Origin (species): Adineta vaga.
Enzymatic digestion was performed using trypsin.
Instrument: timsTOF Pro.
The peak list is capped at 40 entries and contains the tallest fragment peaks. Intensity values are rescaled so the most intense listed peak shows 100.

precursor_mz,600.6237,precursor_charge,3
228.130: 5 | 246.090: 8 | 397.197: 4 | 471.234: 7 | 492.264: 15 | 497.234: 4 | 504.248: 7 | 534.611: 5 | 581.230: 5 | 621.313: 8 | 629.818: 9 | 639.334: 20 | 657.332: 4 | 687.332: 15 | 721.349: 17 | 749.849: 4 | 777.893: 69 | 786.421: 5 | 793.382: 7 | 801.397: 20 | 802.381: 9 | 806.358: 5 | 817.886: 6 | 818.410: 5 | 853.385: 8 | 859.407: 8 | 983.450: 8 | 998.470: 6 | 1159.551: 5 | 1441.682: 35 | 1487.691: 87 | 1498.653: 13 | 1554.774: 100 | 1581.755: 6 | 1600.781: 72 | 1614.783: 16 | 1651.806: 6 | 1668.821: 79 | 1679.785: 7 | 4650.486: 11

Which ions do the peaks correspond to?
492.26 is y4, 639.33 is y5 +F, 802.38 is y6 +Y, 859.41 is y7 +G, 1441.68 is y12, 721.35 is y12 2+, 1554.77 is y13 +L, 777.89 is y13 2+, 1668.82 is y14 +N, 246.09 is b2 +MN, 471.23 is b8 2+, 998.47 is b9 +G, 621.31 is y5-H2O, 1651.81 is y14-NH3, 853.39 is b7-NH3

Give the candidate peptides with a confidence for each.
MNLERPEAGYFSMVR (99%)